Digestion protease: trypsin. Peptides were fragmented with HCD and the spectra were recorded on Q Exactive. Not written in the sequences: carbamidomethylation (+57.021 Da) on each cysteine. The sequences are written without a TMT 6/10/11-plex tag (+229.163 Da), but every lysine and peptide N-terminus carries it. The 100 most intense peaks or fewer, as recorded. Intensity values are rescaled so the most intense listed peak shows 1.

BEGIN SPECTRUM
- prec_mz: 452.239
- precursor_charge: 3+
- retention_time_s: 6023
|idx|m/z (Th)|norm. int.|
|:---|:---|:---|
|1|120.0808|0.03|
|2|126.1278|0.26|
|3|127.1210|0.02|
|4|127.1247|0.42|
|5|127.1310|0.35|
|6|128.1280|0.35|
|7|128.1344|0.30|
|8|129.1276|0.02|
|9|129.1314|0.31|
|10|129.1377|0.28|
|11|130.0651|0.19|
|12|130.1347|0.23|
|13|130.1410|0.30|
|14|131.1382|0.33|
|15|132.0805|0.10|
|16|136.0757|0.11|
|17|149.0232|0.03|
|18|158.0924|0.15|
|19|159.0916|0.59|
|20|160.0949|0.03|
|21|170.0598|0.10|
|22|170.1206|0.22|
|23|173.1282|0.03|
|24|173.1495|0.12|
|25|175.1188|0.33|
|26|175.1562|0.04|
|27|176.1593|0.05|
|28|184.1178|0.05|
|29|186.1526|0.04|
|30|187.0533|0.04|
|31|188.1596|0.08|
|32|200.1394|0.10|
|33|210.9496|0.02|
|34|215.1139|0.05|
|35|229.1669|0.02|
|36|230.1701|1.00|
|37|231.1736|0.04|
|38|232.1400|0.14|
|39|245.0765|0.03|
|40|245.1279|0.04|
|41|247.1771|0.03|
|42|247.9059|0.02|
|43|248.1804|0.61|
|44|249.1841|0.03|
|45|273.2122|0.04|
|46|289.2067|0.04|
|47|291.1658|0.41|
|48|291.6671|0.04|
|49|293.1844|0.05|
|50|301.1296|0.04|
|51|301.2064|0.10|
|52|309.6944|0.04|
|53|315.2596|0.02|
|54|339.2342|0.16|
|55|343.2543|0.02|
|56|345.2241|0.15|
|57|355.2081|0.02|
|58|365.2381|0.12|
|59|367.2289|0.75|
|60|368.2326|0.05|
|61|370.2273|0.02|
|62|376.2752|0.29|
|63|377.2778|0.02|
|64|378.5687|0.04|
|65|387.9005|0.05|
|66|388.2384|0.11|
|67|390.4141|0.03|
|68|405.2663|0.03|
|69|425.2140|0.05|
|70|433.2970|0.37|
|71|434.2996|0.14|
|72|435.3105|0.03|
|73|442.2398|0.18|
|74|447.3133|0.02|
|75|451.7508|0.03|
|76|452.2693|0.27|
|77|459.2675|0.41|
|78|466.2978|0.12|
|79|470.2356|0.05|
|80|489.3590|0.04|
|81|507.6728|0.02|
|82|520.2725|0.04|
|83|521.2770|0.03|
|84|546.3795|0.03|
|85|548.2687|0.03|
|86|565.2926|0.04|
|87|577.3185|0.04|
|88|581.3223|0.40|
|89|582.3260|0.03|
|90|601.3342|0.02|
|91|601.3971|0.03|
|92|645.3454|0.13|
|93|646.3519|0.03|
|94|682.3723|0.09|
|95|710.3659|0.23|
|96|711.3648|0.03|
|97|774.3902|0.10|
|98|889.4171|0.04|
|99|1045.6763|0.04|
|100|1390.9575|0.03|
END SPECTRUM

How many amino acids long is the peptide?
Residue count: 9.

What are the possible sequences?
#1 HVDEWNIGR, 99%

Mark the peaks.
[(126.1278, "tag reporter"), (127.1210, "tag reporter"), (127.1247, "tag reporter"), (127.1310, "tag reporter"), (128.1280, "tag reporter"), (128.1344, "tag reporter"), (129.1276, "tag reporter"), (129.1314, "tag reporter"), (129.1377, "tag reporter"), (130.1347, "tag reporter"), (130.1410, "tag reporter"), (131.1382, "tag reporter"), (158.0924, "y1-NH3"), (159.0916, "imm W"), (160.0949, "imm W+i"), (175.1188, "y1"), (184.1178, "b1^2"), (215.1139, "y2-NH3"), (230.1701, "cleaved tag"), (231.1736, "cleaved tag+i"), (232.1400, "y2"), (245.0765, "int DE"), (291.1658, "b3^2"), (291.6671, "b3^2+i"), (301.1296, "int WN"), (339.2342, "a1"), (345.2241, "y3"), (367.2289, "b1"), (368.2326, "b1+i"), (442.2398, "y4-NH3"), (459.2675, "y4"), (466.2978, "b2"), (581.3223, "b3"), (582.3260, "b3+i"), (645.3454, "y5"), (646.3519, "y5+i"), (682.3723, "a4"), (710.3659, "b4"), (711.3648, "b4+i"), (774.3902, "y6"), (889.4171, "y7")]

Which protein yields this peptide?
Lysine-specific demethylase 4A (KDM4A, O75164), residues 144 to 152.

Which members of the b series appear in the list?
b1, b2, b3 and b4.